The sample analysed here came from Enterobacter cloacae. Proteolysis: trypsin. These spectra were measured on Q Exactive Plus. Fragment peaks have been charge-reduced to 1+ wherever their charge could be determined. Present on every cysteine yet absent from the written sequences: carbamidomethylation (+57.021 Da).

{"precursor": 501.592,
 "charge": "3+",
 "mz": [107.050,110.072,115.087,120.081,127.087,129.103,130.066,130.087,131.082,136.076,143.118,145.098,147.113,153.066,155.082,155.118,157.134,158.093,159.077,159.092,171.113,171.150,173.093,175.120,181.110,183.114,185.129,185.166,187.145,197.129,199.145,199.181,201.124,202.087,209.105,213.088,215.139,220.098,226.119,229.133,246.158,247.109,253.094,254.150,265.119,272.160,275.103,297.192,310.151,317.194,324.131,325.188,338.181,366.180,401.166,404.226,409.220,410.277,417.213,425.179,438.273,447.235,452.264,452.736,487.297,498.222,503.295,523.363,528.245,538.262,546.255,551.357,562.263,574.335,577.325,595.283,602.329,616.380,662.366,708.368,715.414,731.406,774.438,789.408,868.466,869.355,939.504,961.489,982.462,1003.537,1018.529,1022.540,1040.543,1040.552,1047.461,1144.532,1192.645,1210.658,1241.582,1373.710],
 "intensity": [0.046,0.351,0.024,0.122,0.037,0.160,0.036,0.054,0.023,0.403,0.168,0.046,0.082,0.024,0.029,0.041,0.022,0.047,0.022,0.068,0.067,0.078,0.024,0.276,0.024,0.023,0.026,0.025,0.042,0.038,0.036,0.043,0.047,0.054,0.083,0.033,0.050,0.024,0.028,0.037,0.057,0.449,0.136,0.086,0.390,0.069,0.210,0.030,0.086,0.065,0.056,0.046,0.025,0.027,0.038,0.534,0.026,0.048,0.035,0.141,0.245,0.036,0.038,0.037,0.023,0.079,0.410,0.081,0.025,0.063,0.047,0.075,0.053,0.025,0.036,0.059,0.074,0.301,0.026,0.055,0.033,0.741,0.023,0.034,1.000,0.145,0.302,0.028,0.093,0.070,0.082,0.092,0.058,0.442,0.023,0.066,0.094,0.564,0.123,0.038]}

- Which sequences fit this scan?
  - EYGLTAHDIVSAAR (confidence 99%)

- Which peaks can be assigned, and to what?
  175.120 [y1] | 246.158 [y2] | 317.194 [y3] | 404.226 [y4] | 503.295 [y5] | 616.380 [y6] | 731.406 [y7] | 868.466 [y8] | 939.504 [y9] | 1040.552 [y10] | 577.325 [y11^2] | 1210.658 [y12] | 1373.710 [y13] | 158.093 [y1-17] | 229.133 [y2-17] | 1022.540 [y10-18] | 1192.645 [y12-18] | 275.103 [b2-18] | 546.255 [b5-18] | 982.462 [b9-18] | 265.119 [a2] | 131.082 [int(SA-28)] | 143.118 [int(GL-28)] | 145.098 [int(TA-28)] | 155.082 [int(TA-18)] | 159.077 [int(SA)] | 171.113 [int(GL)] | 173.093 [int(TA)] | 181.110 [int(AH-28)] | 187.145 [int(LT-28)] | 197.129 [int(LT-18)] | 209.105 [int(AH)] | 215.139 [int(LT)] | 253.094 [int(HD)] | 254.150 [int(GLT-18)] | 272.160 [int(GLT)] | 310.151 [int(TAH)] | 324.131 [int(AHD)] | 366.180 [int(HDI)] | 425.179 [int(TAHD)] | 110.072 [immonium H] | 136.076 [immonium Y]

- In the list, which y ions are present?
  y1, y2, y3, y4, y5, y6, y7, y8, y9, y10, y11, y12 and y13.